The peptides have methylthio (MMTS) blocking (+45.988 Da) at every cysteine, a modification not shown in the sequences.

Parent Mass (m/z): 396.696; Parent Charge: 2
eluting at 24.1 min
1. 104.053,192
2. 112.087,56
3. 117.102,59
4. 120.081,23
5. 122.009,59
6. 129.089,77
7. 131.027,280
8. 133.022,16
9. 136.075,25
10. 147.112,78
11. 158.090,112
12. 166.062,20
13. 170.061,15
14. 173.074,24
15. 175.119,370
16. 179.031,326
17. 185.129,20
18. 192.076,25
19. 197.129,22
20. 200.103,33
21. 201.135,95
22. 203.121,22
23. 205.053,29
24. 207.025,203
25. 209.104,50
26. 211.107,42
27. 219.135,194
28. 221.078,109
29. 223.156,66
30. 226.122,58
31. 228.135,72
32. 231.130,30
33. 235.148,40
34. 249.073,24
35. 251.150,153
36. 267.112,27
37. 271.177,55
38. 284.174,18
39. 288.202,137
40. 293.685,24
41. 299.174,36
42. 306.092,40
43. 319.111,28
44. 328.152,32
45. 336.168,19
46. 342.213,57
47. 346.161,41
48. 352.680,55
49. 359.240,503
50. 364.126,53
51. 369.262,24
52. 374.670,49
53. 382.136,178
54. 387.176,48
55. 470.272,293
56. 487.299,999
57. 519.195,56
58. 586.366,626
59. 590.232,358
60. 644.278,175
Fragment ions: [(112.087, "imm R-NH3"), (158.090, "y1-NH3"), (175.119, "y1"), (179.031, "a2"), (185.129, "int. AL"), (200.103, "int. QA"), (207.025, "b2"), (221.078, "int. CV-CO"), (228.135, "int. VQ"), (249.073, "int. CV"), (271.177, "y2-NH3"), (288.202, "y2"), (293.685, "y5++"), (306.092, "b3"), (342.213, "y3-NH3"), (359.240, "y3"), (470.272, "y4-NH3"), (487.299, "y4"), (586.366, "y5")]
Top hit: GCVQALR, very high, 99%
Theoretical neutral mass: 791.3782 Da; Backbone bonds with an ion: 5 of 6; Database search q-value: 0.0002; Neutral mass: 791.377 Da

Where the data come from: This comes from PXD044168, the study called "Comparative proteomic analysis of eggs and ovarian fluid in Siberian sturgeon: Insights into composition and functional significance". Origin (species): Acipenser baerii. The digesting enzyme was trypsin. Spectra were acquired on Orbitrap Exploris 480.